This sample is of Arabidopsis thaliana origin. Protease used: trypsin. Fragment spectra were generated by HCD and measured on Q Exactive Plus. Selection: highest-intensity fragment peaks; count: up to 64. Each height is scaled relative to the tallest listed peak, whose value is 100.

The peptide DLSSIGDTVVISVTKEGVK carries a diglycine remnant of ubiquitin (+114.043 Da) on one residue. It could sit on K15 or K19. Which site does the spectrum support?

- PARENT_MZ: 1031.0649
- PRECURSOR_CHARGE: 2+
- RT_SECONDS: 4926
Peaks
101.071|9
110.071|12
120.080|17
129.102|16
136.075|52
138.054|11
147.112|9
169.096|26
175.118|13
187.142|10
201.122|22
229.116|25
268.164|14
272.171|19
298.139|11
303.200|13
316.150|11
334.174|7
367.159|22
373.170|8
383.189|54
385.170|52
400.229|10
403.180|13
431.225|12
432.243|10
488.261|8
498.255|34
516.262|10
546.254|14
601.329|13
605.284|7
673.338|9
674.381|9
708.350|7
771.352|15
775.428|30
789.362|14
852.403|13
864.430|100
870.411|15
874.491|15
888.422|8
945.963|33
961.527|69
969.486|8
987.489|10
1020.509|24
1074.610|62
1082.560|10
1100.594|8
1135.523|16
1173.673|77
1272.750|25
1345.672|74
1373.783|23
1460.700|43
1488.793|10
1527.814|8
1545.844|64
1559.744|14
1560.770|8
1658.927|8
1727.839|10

With the modification at K15, the peptide reads DLSSIGDTVVISVTK[GG]EGVK. y1 at 147.112, y3 at 303.200 and y4 at 432.243 can be matched with the modification on K15, but not with it on K19.

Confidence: 90%
Peaks accounted for: 147.112 (y1), 303.200 (y3), 432.243 (y4), 674.381 (y5), 775.428 (y6), 874.491 (y7), 961.527 (y8), 1074.610 (y9), 1173.673 (y10), 1272.750 (y11), 1373.783 (y12), 1488.793 (y13), 1545.844 (y14), 1658.927 (y15), 229.116 (b2), 316.150 (b3), 403.180 (b4), 516.262 (b5), 789.362 (b8), 888.422 (b9), 987.489 (b10), 1100.594 (b11), 129.102 (y1-H2O), 1527.814 (y14-H2O), 298.139 (b3-H2O), 385.170 (b4-H2O), 498.255 (b5-H2O), 771.352 (b8-H2O), 870.411 (b9-H2O), 969.486 (b10-H2O), 1082.560 (b11-H2O), 201.122 (a2), 373.170 (int. SIGD)